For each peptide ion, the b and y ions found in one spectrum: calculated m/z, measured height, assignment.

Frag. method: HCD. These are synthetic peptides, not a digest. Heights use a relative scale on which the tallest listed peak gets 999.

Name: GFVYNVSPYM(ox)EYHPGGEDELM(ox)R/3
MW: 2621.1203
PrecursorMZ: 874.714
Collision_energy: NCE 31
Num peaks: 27
175.119 158 y1
205.097 828 b2
304.166 585 b3
435.238 49 y3
467.229 49 b4
510.227 49 y9++
578.756 61 y10++
581.272 61 b5
660.288 37 y11++
679.308 49 y5
680.340 110 b6
724.809 24 y12++
798.327 73 y13++
865.372 134 y7
879.859 49 y14++
907.896 280 b16++
922.393 122 y8
928.385 390 y15++
971.901 414 y16++
972.417 414 b17++
1019.446 999 y9
1021.435 219 y17++
1078.457 97 y18++
1156.505 171 y10
1159.988 61 y19++
1319.568 61 y11
1448.611 24 y12

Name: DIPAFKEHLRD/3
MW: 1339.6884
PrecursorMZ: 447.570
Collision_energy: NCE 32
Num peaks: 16
134.045 110 y1
229.118 120 b2
270.648 40 y4++
290.146 70 y2
326.171 20 b3
335.169 20 y5++
399.217 200 y6++
403.230 120 y3
472.751 529 y7++
508.270 689 y8++
540.289 270 y4
556.796 999 y9++
669.331 430 y5
797.426 250 y6
944.495 220 y7
1015.532 100 y8

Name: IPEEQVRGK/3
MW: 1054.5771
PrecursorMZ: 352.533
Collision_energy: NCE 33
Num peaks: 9
147.113 340 y1
204.134 90 y2
360.235 190 y3
423.227 120 y7++
459.304 300 y4
471.754 200 y8++
587.362 460 y5
716.405 909 y6
845.448 999 y7

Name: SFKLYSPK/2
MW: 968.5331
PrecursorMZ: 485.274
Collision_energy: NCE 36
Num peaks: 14
147.113 270 y1
235.108 70 b2
244.166 999 y2
331.198 460 y3
363.203 40 b3
368.224 120 y6++
441.758 30 y7++
476.287 150 b4
494.261 240 y4
607.345 440 y5
639.350 70 b5
726.382 70 b6
735.440 380 y6
823.435 20 b7

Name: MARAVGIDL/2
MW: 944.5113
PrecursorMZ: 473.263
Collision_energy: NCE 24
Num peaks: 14
132.102 300 y1
203.085 20 b2
247.129 759 y2
293.660 10 b6++
350.202 30 b7++
359.186 20 b3
407.716 400 b8++
417.234 30 y4
430.223 30 b4
529.292 240 b5
586.313 180 b6
699.397 999 b7
743.441 50 y7
814.424 809 b8

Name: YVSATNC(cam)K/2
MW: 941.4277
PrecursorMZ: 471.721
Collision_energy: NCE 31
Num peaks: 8
147.113 340 y1
263.139 140 b2
307.143 140 y2
421.186 110 y3
522.234 200 y4
593.271 60 y5
680.303 999 y6
779.372 130 y7

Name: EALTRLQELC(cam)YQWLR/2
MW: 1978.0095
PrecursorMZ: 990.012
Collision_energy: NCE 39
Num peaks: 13
175.119 999 y1
201.087 609 b2
314.171 150 b3
474.282 130 y3
571.320 200 b5
765.404 130 y5
941.505 220 b8
1038.519 310 y7
1054.589 210 b9
1167.562 200 y8
1214.620 160 b10
1295.620 310 y9
1408.704 340 y10

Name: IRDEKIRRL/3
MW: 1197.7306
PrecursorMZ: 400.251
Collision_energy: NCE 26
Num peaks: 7
288.203 48 y2
343.245 523 y5++
385.219 619 b3
407.767 999 y6++
465.280 428 y7++
514.262 285 b4
543.331 143 y8++

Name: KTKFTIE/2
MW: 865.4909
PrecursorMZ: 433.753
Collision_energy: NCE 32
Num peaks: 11
148.060 999 y1
230.150 200 b2
261.145 300 y2
303.684 40 b5++
358.245 70 b3
505.313 70 b4
509.261 70 y4
606.361 320 b5
637.356 140 y5
719.445 150 b6
738.403 280 y6